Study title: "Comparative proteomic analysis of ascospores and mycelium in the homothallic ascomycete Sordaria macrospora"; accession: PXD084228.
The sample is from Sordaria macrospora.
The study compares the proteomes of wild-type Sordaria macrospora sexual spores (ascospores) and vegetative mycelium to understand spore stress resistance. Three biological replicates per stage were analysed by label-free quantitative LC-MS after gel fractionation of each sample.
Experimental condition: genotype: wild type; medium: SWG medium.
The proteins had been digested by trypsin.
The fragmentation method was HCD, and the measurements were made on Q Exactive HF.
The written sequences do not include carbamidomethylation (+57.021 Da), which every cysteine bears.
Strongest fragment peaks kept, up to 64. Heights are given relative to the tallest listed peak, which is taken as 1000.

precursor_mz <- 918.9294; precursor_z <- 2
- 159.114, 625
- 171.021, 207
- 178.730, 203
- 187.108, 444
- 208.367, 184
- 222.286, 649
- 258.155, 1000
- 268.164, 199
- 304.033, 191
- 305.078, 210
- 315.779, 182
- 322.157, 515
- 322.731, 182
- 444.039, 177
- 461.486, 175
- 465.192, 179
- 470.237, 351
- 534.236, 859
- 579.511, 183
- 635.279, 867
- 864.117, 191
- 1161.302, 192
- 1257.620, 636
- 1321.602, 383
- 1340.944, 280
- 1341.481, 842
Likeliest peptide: VSVDDPAGNSFITPDM(+15.99)R 0.90
Molecular formula: C77H121N21O29S
Calculated mass: 1835.8360 Da
Mass error: +4.5 ppm
Explained intensity: 58%
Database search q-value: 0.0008
Source protein: Zinc finger ZPR1-type domain-containing protein (SMACR_06257, A0A8S8ZHM8)
Organism: Sordaria macrospora
Observed mass: 1835.844 Da
Stretches of unproven order: V1-S2, V3-D5, P6-I12, P14-D15, M16-R17
Peak identities: 159.114 a2, 187.108 b2, 258.155 y2-CH4SO, 268.164 b3-H2O, 322.157 y2, 470.237 y4-CH4SO, 534.236 y4, 635.279 y5, 1257.620 y12-CH4SO, 1321.602 y12